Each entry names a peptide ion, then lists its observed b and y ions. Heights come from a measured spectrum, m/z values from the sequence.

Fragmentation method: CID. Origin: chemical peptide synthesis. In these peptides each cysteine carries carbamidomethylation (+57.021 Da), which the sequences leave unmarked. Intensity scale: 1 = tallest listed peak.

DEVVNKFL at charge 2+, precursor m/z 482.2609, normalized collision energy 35
-----
132.102|0.01 "y1"
245.077|0.65 "b2"
261.158|0.01 "y4(2+)"
279.170|0.24 "y2"
343.179|0.03 "b6(2+)"
344.145|0.52 "b3"
360.226|0.08 "y6(2+)"
407.265|0.11 "y3"
416.714|0.25 "b7(2+)"
443.214|0.23 "b4"
521.308|0.45 "y4"
557.257|0.07 "b5"
620.377|1.00 "y5"
685.352|0.31 "b6"
719.445|0.74 "y6"
832.420|0.91 "b7"
848.488|0.01 "y7"
-----

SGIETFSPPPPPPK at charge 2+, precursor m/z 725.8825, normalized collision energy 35
-----
244.166|0.04 "y2"
258.145|0.03 "b3"
341.218|0.29 "y3"
365.218|0.01 "y7(2+)"
387.187|0.07 "b4"
408.734|0.01 "y8(2+)"
438.271|0.22 "y4"
482.269|0.01 "y9(2+)"
488.235|0.11 "b5"
532.792|0.01 "y10(2+)"
535.324|0.54 "y5"
597.314|0.09 "y11(2+)"
632.377|0.54 "y6"
635.304|0.25 "b6"
653.856|0.03 "y12(2+)"
682.366|0.01 "y13(2+)"
729.429|0.02 "y7"
816.461|1.00 "y8"
819.388|0.05 "b8"
916.441|0.05 "b9"
963.530|0.30 "y9"
1013.494|0.09 "b10"
1064.578|0.21 "y10"
1110.547|0.08 "b11"
1193.620|0.07 "y11"
1207.599|0.01 "b12"
1304.652|0.01 "b13"
1306.704|0.01 "y12"
-----

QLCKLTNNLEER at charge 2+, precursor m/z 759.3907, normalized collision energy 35
-----
242.150|0.01 "b2"
304.162|0.32 "y2"
387.691|0.01 "y6(2+)"
402.181|0.10 "b3"
429.729|0.02 "b7(2+)"
433.204|0.13 "y3"
438.215|0.01 "y7(2+)"
530.276|0.05 "b4"
543.292|0.01 "b9(2+)"
546.288|0.08 "y4"
558.804|0.06 "y9(2+)"
638.819|0.62 "y10(2+)"
643.360|0.08 "b5"
660.331|0.15 "y5"
672.335|0.02 "b11(2+)"
695.361|0.10 "y11(2+)"
744.407|0.06 "b6"
774.374|0.30 "y6"
858.450|0.07 "b7"
875.422|1.00 "y7"
972.493|0.02 "b8"
988.506|0.84 "y8"
1085.577|0.02 "b9"
1116.601|0.23 "y9"
1214.620|0.11 "b10"
1276.631|0.19 "y10"
1343.662|0.06 "b11"
-----

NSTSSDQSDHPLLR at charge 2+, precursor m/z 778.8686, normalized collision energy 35
-----
288.203|0.06 "y2"
303.130|0.01 "b3"
390.162|0.01 "b4"
401.287|0.03 "y3"
419.233|0.01 "y7(2+)"
477.194|0.01 "b5"
483.262|0.03 "y8(2+)"
498.340|1.00 "y4"
530.202|0.01 "b10(2+)"
540.775|0.04 "y9(2+)"
578.729|0.01 "b11(2+)"
584.291|0.10 "y10(2+)"
592.221|0.08 "b6"
627.807|0.14 "y11(2+)"
635.271|0.64 "b12(2+)"
635.399|0.64 "y5"
678.331|0.53 "y12(2+)"
721.847|0.29 "y13(2+)"
750.426|0.14 "y6"
807.312|0.02 "b8"
837.458|0.23 "y7"
922.338|0.20 "b9"
965.516|0.42 "y8"
1059.397|0.65 "b10"
1080.543|0.15 "y9"
1156.450|0.04 "b11"
1167.575|0.22 "y10"
1254.607|0.21 "y11"
1269.534|0.05 "b12"
1355.655|0.05 "y12"
1382.618|0.19 "b13"
-----

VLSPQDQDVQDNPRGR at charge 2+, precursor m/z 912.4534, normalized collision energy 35
-----
300.192|0.04 "b3"
388.242|0.01 "y3"
397.245|0.01 "b4"
471.249|0.13 "y8(2+)"
485.294|0.08 "y4"
525.303|0.01 "b5"
528.763|0.01 "y9(2+)"
592.792|0.45 "y10(2+)"
599.337|1.00 "y5"
640.330|0.08 "b6"
650.305|0.04 "y11(2+)"
714.335|0.04 "y12(2+)"
714.364|0.04 "y6"
762.861|0.22 "y13(2+)"
768.389|0.03 "b7"
806.377|0.16 "y14(2+)"
825.398|0.08 "b15(2+)"
842.423|0.04 "y7"
862.919|0.05 "y15(2+)"
883.416|0.17 "b8"
941.491|0.55 "y8"
982.484|0.07 "b9"
1056.518|0.04 "y9"
1110.543|0.04 "b10"
1184.577|0.25 "y10"
1225.570|0.42 "b11"
1299.604|0.01 "y11"
1339.612|0.03 "b12"
1427.662|0.01 "y12"
1524.715|0.01 "y13"
1592.766|0.05 "b14"
1611.747|0.01 "y14"
1649.788|0.02 "b15"
-----

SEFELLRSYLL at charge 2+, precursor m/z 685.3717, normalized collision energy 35
-----
217.082|0.01 "b2"
245.186|0.12 "y2"
326.195|0.01 "y5(2+)"
364.150|0.04 "b3"
408.249|0.02 "y3"
438.235|0.01 "b7(2+)"
439.279|0.01 "y7(2+)"
481.751|0.01 "b8(2+)"
493.193|0.04 "b4"
495.281|0.06 "y4"
563.282|0.38 "b9(2+)"
577.334|0.07 "y9(2+)"
606.277|0.12 "b5"
619.824|1.00 "b10(2+)"
651.382|0.15 "y5"
719.361|0.06 "b6"
764.466|0.08 "y6"
875.462|0.14 "b7"
877.551|0.04 "y7"
962.494|0.08 "b8"
1006.593|0.02 "y8"
1125.557|0.36 "b9"
1153.662|0.02 "y9"
1238.642|0.06 "b10"
-----

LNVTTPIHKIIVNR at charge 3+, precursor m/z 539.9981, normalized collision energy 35
-----
175.119|0.01 "y1"
228.134|0.22 "b2"
251.161|0.01 "y4(2+)"
289.162|0.01 "y2"
307.703|0.01 "y5(2+)"
327.203|0.08 "b3"
371.750|0.03 "y6(2+)"
388.230|0.04 "y3"
428.250|0.02 "b4"
440.280|0.03 "y7(2+)"
496.822|0.02 "y8(2+)"
501.314|0.07 "y4"
502.798|0.06 "b9(2+)"
529.298|0.02 "b5"
545.348|0.04 "y9(2+)"
559.340|0.04 "b10(2+)"
595.872|0.19 "y10(2+)"
614.398|0.04 "y5"
615.882|0.05 "b11(2+)"
626.351|0.01 "b6"
646.396|0.51 "y11(2+)"
665.416|0.01 "b12(2+)"
695.930|1.00 "y12(2+)"
722.438|0.01 "b13(2+)"
739.435|0.01 "b7"
742.493|0.01 "y6"
752.952|0.16 "y13(2+)"
876.494|0.01 "b8"
879.552|0.01 "y7"
992.636|0.01 "y8"
1004.589|0.01 "b9"
1089.689|0.01 "y9"
1190.737|0.01 "y10"
-----

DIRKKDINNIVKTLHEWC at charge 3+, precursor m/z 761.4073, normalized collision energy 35
-----
229.118|0.03 "b2"
257.161|0.02 "b4(2+)"
316.118|0.07 "y4(2+)"
321.208|0.03 "b5(2+)"
365.128|0.19 "y2"
378.722|0.05 "b6(2+)"
385.219|0.07 "b3"
423.184|0.05 "y6(2+)"
435.264|0.07 "b7(2+)"
487.232|0.04 "y7(2+)"
492.285|0.16 "b8(2+)"
494.170|0.06 "y3"
513.314|0.08 "b4"
536.766|0.05 "y8(2+)"
549.307|0.30 "b9(2+)"
593.308|0.09 "y9(2+)"
605.849|0.87 "b10(2+)"
631.229|0.43 "y4"
641.409|0.47 "b5"
650.329|0.21 "y10(2+)"
655.383|0.74 "b11(2+)"
719.430|0.61 "b12(2+)"
744.313|0.45 "y5"
756.436|0.01 "b6"
769.954|0.11 "b13(2+)"
821.406|0.12 "y13(2+)"
826.496|0.52 "b14(2+)"
845.361|0.21 "y6"
869.520|0.22 "b7"
885.454|0.16 "y14(2+)"
895.026|0.75 "b15(2+)"
949.501|0.15 "y15(2+)"
959.547|0.86 "b16(2+)"
973.456|0.40 "y7"
983.563|0.15 "b8"
1027.552|0.10 "y16(2+)"
1052.587|1.00 "b17(2+)"
1072.524|0.58 "y8"
1097.606|0.10 "b9"
1185.609|0.08 "y9"
1210.690|0.07 "b10"
1299.651|0.02 "y10"
1309.759|0.06 "b11"
1413.694|0.01 "y11"
1437.854|0.02 "b12"
1526.778|0.01 "y12"
1651.985|0.01 "b14"
-----

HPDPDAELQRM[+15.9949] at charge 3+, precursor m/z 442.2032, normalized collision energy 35
-----
166.053|0.26 "y1"
224.103|0.01 "b4(2+)"
225.610|0.07 "y3(2+)"
235.119|0.06 "b2"
282.152|0.46 "y4(2+)"
317.135|0.21 "b6(2+)"
322.154|0.37 "y2"
346.673|0.08 "y5(2+)"
350.146|0.16 "b3"
381.656|0.25 "b7(2+)"
382.192|0.25 "y6(2+)"
438.198|0.01 "b8(2+)"
447.199|0.02 "b4"
450.213|1.00 "y3"
502.228|0.15 "b9(2+)"
545.745|0.03 "y9(2+)"
562.226|0.20 "b5"
563.297|0.84 "y4"
580.278|0.41 "b10(2+)"
594.272|0.38 "y10(2+)"
633.263|0.27 "b6"
692.340|0.06 "y5"
762.305|0.74 "b7"
763.377|0.32 "y6"
875.389|0.02 "b8"
1003.448|0.01 "b9"
-----

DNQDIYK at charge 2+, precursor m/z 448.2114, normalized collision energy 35
-----
147.113|0.30 "y1"
230.077|0.31 "b2"
269.647|0.01 "y4(2+)"
310.176|0.99 "y2"
333.676|0.09 "y5(2+)"
358.136|0.11 "b3"
390.698|0.29 "y6(2+)"
423.260|0.22 "y3"
473.163|0.13 "b4"
538.287|0.67 "y4"
586.247|0.36 "b5"
666.346|1.00 "y5"
749.310|0.31 "b6"
780.389|0.02 "y6"
-----